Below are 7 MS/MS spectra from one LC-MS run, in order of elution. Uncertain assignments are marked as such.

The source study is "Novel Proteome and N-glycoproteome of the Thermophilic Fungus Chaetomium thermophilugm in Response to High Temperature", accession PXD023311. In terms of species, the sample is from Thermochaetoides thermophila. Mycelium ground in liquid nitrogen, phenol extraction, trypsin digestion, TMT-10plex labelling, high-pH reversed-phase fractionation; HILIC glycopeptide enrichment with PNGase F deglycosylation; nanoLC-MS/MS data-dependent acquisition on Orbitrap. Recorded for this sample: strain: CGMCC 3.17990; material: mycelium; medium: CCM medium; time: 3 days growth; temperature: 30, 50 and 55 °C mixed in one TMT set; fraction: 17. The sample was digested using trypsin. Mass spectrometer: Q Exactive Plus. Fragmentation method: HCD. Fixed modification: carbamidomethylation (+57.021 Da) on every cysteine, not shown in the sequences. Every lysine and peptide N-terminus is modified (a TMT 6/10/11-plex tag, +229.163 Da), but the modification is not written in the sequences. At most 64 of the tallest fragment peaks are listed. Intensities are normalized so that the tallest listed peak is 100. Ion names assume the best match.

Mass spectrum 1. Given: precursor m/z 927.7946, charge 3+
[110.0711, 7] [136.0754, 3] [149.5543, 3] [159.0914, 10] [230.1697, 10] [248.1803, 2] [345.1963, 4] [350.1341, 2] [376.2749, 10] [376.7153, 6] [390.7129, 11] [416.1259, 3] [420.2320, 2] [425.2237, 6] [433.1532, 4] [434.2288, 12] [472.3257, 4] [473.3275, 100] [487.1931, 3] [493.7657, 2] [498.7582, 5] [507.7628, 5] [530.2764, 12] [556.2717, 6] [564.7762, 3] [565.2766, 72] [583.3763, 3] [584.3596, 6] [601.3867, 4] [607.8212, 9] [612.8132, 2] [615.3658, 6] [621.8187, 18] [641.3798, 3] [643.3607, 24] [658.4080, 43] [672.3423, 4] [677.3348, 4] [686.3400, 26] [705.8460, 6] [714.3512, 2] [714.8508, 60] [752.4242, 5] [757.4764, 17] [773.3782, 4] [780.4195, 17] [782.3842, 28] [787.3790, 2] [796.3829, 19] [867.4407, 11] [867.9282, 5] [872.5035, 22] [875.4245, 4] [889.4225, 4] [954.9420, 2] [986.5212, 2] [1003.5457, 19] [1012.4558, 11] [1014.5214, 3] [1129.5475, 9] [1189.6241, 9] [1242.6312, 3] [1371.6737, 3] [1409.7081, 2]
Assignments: y2 at 473.33 | b8^2 at 565.28 | b11^2 at 714.85 | y4 at 658.41 | b10^2 at 686.34 | b4 at 643.36 | y6 at 872.50 | b12^2 at 796.38 | y7 at 1003.55 | b9^2 at 621.82 | y5 at 757.48 | b5 at 780.42 | b3 at 530.28 | b6^2 at 434.23 | b5^2 at 390.71 | b15^2 at 1012.46 | y1 at 376.27 | intact tag at 230.17 | imm W at 159.09 | y8 at 1189.62 | b8 at 1129.55 | imm H at 110.07 | b8-18^2 at 556.27 | y3-17 at 584.36 | b11-18^2 at 705.85 | b6-18^2 at 425.22 | a4 at 615.37 | b7-18^2 at 498.76 | b7^2 at 507.76 | a5 at 752.42 | y3 at 601.39 | b10-18^2 at 677.33 | y13-17^2 at 875.42 | b13^2 at 889.42 | int(WMD) at 433.15 | b1 at 345.20 | y4-17 at 641.38 | imm Y at 136.08 | b7 at 1014.52 | y3-18 at 583.38 | b9 at 1242.63 | int(HSFD) at 487.19 | b10 at 1371.67 | b14^2 at 954.94 | y10 at 1409.71 | int(SFD) at 350.13 | b12-18^2 at 787.38 | y7-17^2 at 493.77 | b9-18^2 at 612.81 | y7-17 at 986.52
Leading candidate: DGQLHSFDLEGYWMDVGQPK selected as M+1, near certain

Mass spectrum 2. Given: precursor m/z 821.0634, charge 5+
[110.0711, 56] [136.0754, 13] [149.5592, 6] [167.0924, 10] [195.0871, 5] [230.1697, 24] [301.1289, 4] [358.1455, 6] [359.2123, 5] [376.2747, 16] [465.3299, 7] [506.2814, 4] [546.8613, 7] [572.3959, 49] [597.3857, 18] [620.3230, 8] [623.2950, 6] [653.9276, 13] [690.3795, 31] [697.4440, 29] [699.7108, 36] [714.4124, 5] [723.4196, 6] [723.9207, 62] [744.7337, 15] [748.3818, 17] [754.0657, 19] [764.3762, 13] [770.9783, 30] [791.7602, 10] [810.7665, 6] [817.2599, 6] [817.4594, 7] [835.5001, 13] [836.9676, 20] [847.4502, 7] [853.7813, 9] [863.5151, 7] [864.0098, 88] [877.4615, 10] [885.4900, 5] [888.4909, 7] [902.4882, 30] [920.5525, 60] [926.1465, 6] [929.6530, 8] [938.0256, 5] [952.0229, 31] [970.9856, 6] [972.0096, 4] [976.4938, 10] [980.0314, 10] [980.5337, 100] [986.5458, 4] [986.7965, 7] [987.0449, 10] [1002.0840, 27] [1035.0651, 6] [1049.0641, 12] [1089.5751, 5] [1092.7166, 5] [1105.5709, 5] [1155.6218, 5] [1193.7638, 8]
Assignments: b13^2 at 980.53 | y11^2 at 864.01 | b8^2 at 723.92 | y12^2 at 920.55 | imm H at 110.07 | y3 at 572.40 | b14^3 at 699.71 | b12^2 at 952.02 | y9^2 at 770.98 | b11^2 at 902.49 | y8^2 at 697.44 | y13^2 at 1002.08 | intact tag at 230.17 | b10^2 at 836.97 | b15^3 at 754.07 | y6^2 at 597.39 | b4 at 748.38 | y1 at 376.27 | imm Y at 136.08 | y10^2 at 835.50 | y7^2 at 653.93 | b14^2 at 1049.06 | int(GH-28) at 167.09 | b16^3 at 791.76 | b6 at 976.49 | b18^3 at 853.78 | y6 at 1193.76 | y4 at 929.65 | b3 at 620.32 | prec-17^5+i at 817.46 | y4^2 at 465.33 | y5^2 at 546.86 | b5 at 847.45 | prec-17^5 at 817.26 | b17^3 at 810.77 | int(PEM) at 358.15 | y5 at 1092.72 | b1 at 359.21 | int(GH) at 195.09 | b7 at 1089.58 | int(HY) at 301.13 | b2 at 506.28
Leading candidate: EFNQVEIKPEMVGHYLGEFSITYKPVK selected as M+2, near certain

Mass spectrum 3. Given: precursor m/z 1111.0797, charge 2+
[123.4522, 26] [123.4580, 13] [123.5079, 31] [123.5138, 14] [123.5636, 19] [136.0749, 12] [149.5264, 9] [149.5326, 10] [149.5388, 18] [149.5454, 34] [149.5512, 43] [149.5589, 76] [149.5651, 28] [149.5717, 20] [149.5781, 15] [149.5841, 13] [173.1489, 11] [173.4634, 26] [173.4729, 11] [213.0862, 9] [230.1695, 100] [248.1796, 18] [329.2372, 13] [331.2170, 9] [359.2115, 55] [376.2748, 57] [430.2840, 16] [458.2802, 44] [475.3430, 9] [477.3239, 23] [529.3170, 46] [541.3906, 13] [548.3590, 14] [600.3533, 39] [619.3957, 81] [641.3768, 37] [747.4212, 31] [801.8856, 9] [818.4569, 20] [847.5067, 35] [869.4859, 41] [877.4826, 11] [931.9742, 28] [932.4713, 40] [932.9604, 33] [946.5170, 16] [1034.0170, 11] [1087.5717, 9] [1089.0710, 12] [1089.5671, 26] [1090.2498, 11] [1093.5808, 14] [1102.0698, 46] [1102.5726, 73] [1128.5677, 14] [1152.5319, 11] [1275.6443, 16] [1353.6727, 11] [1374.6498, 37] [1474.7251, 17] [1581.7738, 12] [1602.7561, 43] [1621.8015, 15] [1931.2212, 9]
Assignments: intact tag at 230.17 | y4 at 619.40 | prec-17^2 at 1102.57 | y1 at 376.27 | b1 at 359.21 | prec-18^2 at 1102.07 | b3 at 529.32 | b2 at 458.28 | b13 at 1602.76 | y16^2+i at 932.47 | b4 at 600.35 | b11 at 1374.65 | y6 at 847.51 | b5 at 747.42 | y16^2 at 931.97 | y2 at 477.32 | b6 at 818.46 | y12 at 1474.73 | b7 at 946.52 | y10 at 1275.64 | a2 at 430.28 | y13 at 1621.80 | y3 at 548.36 | b8 at 1093.58 | y9 at 1128.57 | a1 at 331.22
Leading candidate: EVAAFAQFGSDLDAATK + a sodium ion in place of a proton (+21.982 Da) (site open), very likely

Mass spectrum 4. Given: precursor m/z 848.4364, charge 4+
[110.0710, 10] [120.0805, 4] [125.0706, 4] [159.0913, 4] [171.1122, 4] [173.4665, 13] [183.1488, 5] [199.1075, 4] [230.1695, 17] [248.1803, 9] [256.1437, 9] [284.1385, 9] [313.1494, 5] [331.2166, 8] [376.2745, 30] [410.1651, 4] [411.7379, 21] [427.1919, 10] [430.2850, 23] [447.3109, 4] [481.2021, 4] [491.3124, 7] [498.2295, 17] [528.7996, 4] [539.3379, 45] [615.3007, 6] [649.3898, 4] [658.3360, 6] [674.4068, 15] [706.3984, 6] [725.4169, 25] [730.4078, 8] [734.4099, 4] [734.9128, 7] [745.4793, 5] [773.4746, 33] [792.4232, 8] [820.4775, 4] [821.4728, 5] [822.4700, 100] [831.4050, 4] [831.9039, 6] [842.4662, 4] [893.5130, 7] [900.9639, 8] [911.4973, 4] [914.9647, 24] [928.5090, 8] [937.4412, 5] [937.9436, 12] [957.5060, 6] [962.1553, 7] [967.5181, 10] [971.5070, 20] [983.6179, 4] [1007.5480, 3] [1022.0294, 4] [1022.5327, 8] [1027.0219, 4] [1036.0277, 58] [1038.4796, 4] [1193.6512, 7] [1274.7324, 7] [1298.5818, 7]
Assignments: y4 at 822.47 | b17^2 at 1036.03 | y2 at 539.34 | b5 at 773.47 | y1 at 376.27 | y3 at 725.42 | b15^2 at 914.96 | b2 at 430.29 | y4^2 at 411.74 | b16^2 at 971.51 | int(PTNNA) at 498.23 | intact tag at 230.17 | b4 at 674.41 | int(PTNN) at 427.19 | imm H at 110.07 | int(PW) at 284.14 | int(PW-28) at 256.14 | b13^2 at 792.42 | b1 at 331.22 | b12^2 at 734.91 | b10 at 1274.73 | y5 at 893.51 | b11^2 at 706.40 | a5 at 745.48 | int(PTN) at 313.15 | imm F at 120.08 | int(PT) at 199.11 | b17-18^2 at 1027.02 | b7 at 983.62 | int(PT-28) at 171.11 | imm W at 159.09 | y6 at 1007.55
Leading candidate: TVPFVPISGFHGDNMLEPTNNAPWYK selected as M+1, toss-up; else TVPFVPISGFHGDNMLEPTN(deam)NAPWYK, toss-up
Either deamidation, or the instrument picked a heavier isotope.

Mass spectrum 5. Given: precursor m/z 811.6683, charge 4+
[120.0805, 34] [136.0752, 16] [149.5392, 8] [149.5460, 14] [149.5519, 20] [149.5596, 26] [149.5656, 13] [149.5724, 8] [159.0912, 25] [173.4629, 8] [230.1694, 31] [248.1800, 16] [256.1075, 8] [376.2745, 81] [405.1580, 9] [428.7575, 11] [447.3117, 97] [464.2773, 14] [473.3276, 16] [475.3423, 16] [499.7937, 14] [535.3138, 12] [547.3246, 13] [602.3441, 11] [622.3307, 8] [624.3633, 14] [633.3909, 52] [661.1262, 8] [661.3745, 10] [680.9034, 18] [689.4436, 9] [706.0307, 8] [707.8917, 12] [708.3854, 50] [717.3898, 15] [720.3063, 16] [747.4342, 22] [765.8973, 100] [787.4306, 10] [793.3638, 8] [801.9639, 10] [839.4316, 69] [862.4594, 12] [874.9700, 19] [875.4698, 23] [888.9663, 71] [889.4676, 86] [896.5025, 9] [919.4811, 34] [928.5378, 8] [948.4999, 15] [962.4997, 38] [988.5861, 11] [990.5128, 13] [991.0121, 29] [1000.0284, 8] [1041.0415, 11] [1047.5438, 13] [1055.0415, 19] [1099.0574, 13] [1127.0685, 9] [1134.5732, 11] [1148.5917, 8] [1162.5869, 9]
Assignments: b12^2 at 765.90 | y2 at 447.31 | b14^2+i at 889.47 | y1 at 376.27 | b14^2 at 888.97 | b13^2 at 839.43 | y3 at 633.39 | b11^2 at 708.39 | b15^2 at 962.50 | imm F at 120.08 | intact tag at 230.17 | b16^2 at 991.01 | imm W at 159.09 | y4 at 747.43 | b17^2 at 1055.04 | b4 at 602.34 | b6 at 787.43 | b20^2 at 1162.59 | b19^2 at 1127.07
Leading candidate: AGPFGQLFRPDN(deam)FVFGQSGAGNNWAK selected as M+2, very likely

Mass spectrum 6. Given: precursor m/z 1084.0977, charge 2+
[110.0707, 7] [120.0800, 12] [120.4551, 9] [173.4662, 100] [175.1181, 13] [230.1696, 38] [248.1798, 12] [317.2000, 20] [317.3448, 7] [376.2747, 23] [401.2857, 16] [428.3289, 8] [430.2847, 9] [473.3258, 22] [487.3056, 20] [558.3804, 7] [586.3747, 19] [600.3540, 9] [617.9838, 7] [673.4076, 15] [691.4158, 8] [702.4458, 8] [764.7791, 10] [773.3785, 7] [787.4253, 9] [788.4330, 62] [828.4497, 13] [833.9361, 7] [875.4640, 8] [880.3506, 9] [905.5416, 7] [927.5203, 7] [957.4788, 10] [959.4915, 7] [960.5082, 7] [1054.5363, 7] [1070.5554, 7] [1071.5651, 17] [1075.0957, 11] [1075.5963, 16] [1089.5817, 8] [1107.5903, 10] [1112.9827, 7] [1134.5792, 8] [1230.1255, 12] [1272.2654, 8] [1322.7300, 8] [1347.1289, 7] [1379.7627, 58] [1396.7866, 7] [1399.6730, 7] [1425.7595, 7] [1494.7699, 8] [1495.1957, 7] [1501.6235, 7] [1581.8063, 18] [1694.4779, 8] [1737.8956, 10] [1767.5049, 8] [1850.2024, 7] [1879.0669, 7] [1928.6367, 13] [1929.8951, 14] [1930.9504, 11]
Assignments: b6 at 788.43 | y11 at 1379.76 | intact tag at 230.17 | b3 at 487.31 | b1 at 317.20 | b4 at 586.37 | y13 at 1581.81 | prec-17^2 at 1075.60 | y3 at 401.29 | b5 at 673.41 | y1 at 175.12 | imm F at 120.08 | prec-18^2 at 1075.10 | y15 at 1737.90 | b2 at 430.28 | y7 at 905.54 | a4 at 558.38
Leading candidate: SIGVSN(deam)FQAQLLYDLLR, near certain

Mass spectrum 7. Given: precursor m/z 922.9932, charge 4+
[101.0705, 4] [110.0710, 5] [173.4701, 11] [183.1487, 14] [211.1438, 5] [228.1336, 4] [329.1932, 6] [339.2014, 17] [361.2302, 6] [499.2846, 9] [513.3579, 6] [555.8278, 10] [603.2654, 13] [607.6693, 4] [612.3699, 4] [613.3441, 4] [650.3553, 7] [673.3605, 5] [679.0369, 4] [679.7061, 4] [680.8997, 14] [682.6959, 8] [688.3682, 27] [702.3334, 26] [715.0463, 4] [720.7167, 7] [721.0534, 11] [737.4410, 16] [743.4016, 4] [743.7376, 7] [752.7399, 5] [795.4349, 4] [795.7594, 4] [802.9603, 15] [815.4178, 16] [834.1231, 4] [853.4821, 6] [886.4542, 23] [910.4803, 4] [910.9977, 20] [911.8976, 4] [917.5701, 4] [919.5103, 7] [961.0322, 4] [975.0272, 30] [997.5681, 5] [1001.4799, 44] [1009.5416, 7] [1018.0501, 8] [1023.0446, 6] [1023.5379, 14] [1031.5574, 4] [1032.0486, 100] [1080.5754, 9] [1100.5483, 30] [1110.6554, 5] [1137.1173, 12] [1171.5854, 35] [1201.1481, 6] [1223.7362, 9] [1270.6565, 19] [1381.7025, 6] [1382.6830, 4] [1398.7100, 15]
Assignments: b16^2 at 1032.05 | y9 at 1001.48 | y11 at 1171.59 | b15^2 at 975.03 | y10 at 1100.55 | b16^3 at 688.37 | y6 at 702.33 | y8 at 886.45 | b14^2 at 911.00 | y12 at 1270.66 | y7 at 815.42 | b11^2 at 737.44 | b12^2 at 802.96 | y13 at 1398.71 | b16-17^2 at 1023.54 | b10^2 at 680.90 | y5 at 603.27 | b8^2 at 555.83 | b9 at 1223.74 | b7^2 at 499.28 | b15^3 at 650.36 | b16-18^2 at 1023.04 | b5^2 at 361.23 | b13^2 at 853.48 | y3 at 329.19 | b3 at 513.36 | b8 at 1110.66 | b7 at 997.57 | imm H at 110.07 | b9^2 at 612.37 | imm Q at 101.07 | b14^3 at 607.67 | int(QV) at 228.13
Leading candidate: IVAHAFEIIHLMTDQNP(ox)IQVAVDAIVNCGPR selected as M+2, near certain